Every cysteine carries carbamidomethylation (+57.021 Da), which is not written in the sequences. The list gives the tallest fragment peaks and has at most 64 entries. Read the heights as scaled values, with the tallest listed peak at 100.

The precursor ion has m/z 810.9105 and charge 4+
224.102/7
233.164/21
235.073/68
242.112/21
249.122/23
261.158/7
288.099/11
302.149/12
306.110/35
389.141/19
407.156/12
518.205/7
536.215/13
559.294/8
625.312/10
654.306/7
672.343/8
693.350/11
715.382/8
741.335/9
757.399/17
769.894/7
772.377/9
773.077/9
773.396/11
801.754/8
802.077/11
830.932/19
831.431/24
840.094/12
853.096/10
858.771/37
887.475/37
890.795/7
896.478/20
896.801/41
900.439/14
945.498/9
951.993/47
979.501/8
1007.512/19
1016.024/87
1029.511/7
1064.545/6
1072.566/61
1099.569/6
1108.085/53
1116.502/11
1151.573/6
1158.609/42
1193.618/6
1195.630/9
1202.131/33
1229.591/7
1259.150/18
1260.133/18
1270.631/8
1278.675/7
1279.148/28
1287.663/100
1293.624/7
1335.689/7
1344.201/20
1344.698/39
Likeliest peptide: M(ox)SATFIGNSTAIQELFKRISEQFTAMFR
Confidence in the match: 0.70
Competing matches: MSSTFIGNSTAIQELFKRISEQFTAMFR (confidence 0.10); M(diox)AATFIGNSTAIQELFKRISEQFTAMFR (confidence 0.05)
Ions assigned (first sequence):
internal FI-CO 233.164
b2+ 235.073
b3-CH4SO+ 242.112
internal TF 249.122
internal FI 261.158
b3-H2O+ 288.099
b3+ 306.110
b4+ 407.156
b5-H2O+ 536.215
y5+ 625.312
y11++ 693.350
y17+++ 715.382
y12++ 757.399
y6+ 772.377
y20+++ 801.754
y13++ 830.932
y13++ iso1 831.431
y22+++ 858.771
y14++ 887.475
y23+++ 896.478
y7+ 900.439
y24+++ 945.498
y15++ 951.993
y16-NH3++ 1007.512
y16++ 1016.024
y17++ 1072.566
y18-NH3++ 1099.569
y18++ 1108.085
y9+ 1116.502
y19++ 1158.609
y20-NH3++ 1193.618
y20++ 1202.131
y10+ 1229.591
y21++ 1259.150
y22-NH3++ 1279.148
y22++ 1287.663
y23-NH3++ 1335.689
y23++ 1344.201
y23++ iso1 1344.698

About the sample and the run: In terms of species, the sample is from Mus musculus. The sample: genotype: wild type. Cleavage enzyme: trypsin. Recorded with HCD fragmentation (instrument: Q Exactive Plus).